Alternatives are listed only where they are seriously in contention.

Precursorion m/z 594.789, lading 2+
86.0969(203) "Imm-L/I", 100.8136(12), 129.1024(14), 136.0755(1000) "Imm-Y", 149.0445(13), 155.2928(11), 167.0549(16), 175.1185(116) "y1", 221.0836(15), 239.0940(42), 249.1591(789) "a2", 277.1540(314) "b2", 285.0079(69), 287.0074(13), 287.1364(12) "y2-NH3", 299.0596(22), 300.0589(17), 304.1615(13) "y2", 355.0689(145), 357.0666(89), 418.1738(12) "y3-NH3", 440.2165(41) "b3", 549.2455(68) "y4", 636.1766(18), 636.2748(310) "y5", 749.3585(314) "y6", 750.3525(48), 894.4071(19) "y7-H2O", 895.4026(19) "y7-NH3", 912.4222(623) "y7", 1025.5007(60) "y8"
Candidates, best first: {"YLYLSNMER": 0.99}
Formula: C53H81N13O16S | Intensity explained: 88% | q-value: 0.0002 | Stretches of unproven order: N6-M7

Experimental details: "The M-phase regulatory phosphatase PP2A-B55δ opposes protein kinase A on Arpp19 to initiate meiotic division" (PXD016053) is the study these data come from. The sample under study is from Xenopus laevis. The protease here was trypsin. Data acquired on Q Exactive Plus.